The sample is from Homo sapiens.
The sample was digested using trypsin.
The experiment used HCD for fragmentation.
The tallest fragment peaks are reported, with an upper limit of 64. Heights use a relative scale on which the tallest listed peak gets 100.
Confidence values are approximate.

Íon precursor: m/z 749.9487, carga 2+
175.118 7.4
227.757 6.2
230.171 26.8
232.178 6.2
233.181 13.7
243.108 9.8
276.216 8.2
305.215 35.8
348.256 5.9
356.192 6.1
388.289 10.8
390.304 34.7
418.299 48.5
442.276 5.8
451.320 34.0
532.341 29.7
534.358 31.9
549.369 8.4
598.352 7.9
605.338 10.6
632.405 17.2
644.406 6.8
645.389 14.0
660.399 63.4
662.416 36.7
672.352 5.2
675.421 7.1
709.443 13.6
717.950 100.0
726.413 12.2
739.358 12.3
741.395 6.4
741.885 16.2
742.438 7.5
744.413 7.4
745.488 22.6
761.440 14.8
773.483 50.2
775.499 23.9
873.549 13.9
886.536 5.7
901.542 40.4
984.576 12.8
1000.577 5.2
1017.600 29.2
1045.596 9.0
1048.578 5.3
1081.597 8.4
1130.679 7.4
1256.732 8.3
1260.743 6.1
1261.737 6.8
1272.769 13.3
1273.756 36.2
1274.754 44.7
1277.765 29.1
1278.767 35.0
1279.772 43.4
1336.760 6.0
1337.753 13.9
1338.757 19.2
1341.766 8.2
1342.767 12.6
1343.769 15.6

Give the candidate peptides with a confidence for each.
(tmtpro)-INQIQM(ox)K(tmtpro) [very high]

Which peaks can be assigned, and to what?
parent-CH4SO++ at 717.950, b3+ at 660.399, b4+ at 773.483, b1+ at 418.299, b5+ at 901.542, y3-CH4SO+ at 662.416, cleaved tag at 305.215, a1+ at 390.304, y1+ at 451.320, y2-CH4SO+ at 534.358, b2+ at 532.341, y6-CH4SO+ at 1017.600, y4-CH4SO+ at 775.499, a4+ at 745.488, a3+ at 632.405, a5+ at 873.549, b6-CH4SO+ at 984.576, y3+ at 726.413, y6+ at 1081.597, y2+ at 598.352, int(NQI) at 356.192, b6+ at 1048.578

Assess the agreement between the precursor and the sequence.
A theoretical m/z of 749.9490 puts the error at -0.4 ppm.

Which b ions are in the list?
b1, b2, b3, b4, b5 and b6.

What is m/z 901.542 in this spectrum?
The ion b5+ gives the peak at m/z 901.542; it corresponds to the first 5 residues (INQIQ), charge 1+.